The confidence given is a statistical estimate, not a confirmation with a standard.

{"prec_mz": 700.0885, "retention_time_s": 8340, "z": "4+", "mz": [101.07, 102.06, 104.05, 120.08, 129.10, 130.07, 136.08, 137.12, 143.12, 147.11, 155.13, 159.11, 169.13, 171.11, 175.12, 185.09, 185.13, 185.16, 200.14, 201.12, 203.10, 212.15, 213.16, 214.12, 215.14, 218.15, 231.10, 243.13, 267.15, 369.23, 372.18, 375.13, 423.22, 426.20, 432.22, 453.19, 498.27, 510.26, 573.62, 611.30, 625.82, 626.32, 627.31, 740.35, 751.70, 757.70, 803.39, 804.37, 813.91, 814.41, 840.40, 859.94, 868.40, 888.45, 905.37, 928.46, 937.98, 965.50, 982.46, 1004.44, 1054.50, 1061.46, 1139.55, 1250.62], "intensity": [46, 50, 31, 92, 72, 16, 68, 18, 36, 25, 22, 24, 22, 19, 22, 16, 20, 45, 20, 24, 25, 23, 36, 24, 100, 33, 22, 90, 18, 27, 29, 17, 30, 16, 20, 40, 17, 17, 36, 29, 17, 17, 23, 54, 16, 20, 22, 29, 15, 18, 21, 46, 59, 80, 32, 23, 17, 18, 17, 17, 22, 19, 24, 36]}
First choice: LEEMGFTDVGPENKPVSVQETYEAK
Estimated confidence: 99%
Also possible: none found
Mods: none; Mass error: +3.0 ppm; Matched intensity: 63%; Bond coverage: 13 of 24; Protein match: Septin-10 (SEPTIN10, Q9P0V9); Protein's organism: Homo sapiens; Order not fixed by the main ion series: L1-E2, M4-D8, P11-K14, P15-V16, S17-V18, Y22-E23
Assignments: 215.14: a2, 120.08: immonium F, 243.13: b2, 888.45: y16++, 129.10: y1-H2O, 136.08: immonium Y, 868.40: y7, 740.35: y6, 102.06: immonium E, 101.07: immonium Q, 859.94: y15++, 1250.62: y11, 573.62: y15+++, 218.15: y2, 905.37: b8-H2O, 104.05: immonium M, 372.18: b3, 611.30: y5, 147.11: y1, 203.10: int ET-CO, 201.12: y2-NH3, 1139.55: y21-NH3++, 1054.50: y9, 231.10: int ET, 200.14: y2-H2O, 1061.46: b10-H2O, 1004.44: b9-H2O, 937.98: y17++, 626.32: y11++ isotope, 625.82: y11++, 510.26: y4

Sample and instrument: Source organism: Homo sapiens. Conditions of this sample: material: cells; strain: 143B.TK- and its rho0 derivative (mixed); method: SILAC labelling, Q Exactive; silac mix: rho0 cells versus parental 143B.TK- cells. Proteins were cut into peptides with trypsin. The method of fragmentation was HCD.